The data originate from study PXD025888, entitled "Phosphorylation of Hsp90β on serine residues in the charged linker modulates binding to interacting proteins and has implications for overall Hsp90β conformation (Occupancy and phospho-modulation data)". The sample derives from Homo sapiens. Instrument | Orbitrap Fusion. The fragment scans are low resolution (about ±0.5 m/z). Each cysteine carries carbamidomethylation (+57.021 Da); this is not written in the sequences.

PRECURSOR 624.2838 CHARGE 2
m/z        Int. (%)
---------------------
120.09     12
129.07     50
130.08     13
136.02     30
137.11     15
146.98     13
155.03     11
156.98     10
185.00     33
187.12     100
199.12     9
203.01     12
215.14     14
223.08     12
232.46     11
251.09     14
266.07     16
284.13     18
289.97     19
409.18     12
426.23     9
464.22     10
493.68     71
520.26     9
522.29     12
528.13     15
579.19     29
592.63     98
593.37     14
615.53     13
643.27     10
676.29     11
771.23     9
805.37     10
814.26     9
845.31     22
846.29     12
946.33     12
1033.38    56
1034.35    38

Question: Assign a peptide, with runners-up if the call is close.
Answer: TLSTSDDVEDR[Label:13C(6)15N(4)]
ID confidence: 0.99

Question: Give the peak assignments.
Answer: {"185.00": "y1", "187.12": "a2", "215.14": "b2", "284.13": "b3-H2O", "528.13": "y4", "615.53": "precursor-H2O++", "643.27": "y5", "845.31": "y7", "846.29": "y7 iso1", "946.33": "y8", "1033.38": "y9", "1034.35": "y9 iso1"}

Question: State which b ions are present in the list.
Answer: b2.